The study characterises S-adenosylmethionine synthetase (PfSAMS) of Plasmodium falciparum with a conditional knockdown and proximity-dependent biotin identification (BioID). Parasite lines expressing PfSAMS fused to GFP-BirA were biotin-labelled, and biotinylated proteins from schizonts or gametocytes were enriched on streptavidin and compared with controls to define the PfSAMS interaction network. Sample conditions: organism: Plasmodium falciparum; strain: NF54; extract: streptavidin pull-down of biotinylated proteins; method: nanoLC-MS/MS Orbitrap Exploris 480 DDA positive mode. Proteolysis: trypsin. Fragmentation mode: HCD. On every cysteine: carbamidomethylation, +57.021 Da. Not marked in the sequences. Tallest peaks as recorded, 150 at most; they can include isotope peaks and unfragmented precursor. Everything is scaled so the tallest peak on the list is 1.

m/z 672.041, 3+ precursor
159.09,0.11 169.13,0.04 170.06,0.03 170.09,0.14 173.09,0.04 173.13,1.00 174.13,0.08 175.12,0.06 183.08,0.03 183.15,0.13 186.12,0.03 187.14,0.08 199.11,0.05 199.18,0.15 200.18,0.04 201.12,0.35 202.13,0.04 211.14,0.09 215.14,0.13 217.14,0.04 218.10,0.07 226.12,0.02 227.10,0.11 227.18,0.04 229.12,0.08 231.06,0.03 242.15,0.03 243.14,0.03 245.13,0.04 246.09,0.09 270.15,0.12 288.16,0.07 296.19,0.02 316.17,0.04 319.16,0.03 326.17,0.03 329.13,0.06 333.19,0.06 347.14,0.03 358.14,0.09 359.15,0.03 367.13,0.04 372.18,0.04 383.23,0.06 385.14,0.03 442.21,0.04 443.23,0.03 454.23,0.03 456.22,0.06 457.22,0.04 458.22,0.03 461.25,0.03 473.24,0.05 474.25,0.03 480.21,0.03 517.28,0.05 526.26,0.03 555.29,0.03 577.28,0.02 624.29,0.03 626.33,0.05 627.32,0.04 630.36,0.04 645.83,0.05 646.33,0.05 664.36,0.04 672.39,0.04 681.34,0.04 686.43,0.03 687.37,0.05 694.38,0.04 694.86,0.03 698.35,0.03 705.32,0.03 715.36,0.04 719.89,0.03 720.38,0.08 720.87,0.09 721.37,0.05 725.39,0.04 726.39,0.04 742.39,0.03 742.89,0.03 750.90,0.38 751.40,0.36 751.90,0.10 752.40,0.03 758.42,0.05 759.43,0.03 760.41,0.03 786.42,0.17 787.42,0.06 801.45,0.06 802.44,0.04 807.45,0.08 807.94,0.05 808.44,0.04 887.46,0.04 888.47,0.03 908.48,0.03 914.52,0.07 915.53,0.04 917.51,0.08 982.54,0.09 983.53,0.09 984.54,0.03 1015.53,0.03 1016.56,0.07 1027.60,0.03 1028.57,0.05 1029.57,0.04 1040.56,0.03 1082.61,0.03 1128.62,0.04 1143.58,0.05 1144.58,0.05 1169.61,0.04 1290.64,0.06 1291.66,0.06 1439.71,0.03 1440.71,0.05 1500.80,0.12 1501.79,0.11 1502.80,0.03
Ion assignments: 333.19 is y2, 461.25 is y3, 786.42 is y6, 914.52 is y7, 1028.57 is y8, 1143.58 is y9, 1290.64 is y10, 645.83 is y10++, 1500.80 is y12, 750.90 is y12++, 807.45 is y13++, 201.12 is b2, 288.16 is b3, 316.17 is y2-NH3, 742.39 is y12-NH3++, 270.15 is b3-H2O, 383.23 is b4-H2O, 1082.61 is b10-H2O, 173.13 is a2, 183.15 is IP-CO internal, 199.18 is II-CO internal, 211.14 is IP internal, 227.18 is II internal, 229.12 is ID internal, 326.17 is PID internal, 454.23 is PIDQ internal, 473.24 is PLFD internal, 159.09 is immonium W, 174.13 is a2 M+1, 200.18 is II-CO internal M+1, 202.13 is b2 M+1, 474.25 is PLFD internal M+1, 646.33 is y10++ M+1, 742.89 is y12-NH3++ M+1, 751.40 is y12++ M+1, 751.90 is y12++ M+2, 752.40 is y12++ M+3, 787.42 is y6 M+1, 807.94 is y13++ M+1, 808.44 is y13++ M+2, 915.53 is y7 M+1, 1029.57 is y8 M+1, 1144.58 is y9 M+1
Best candidate: SISIIPLFDNKPIDQWK
ID confidence: 0.99
Modified residues: none; Elemental formula: C95H148N22O26; Theoretical neutral mass: 2013.0935 Da; Matched intensity: 55%; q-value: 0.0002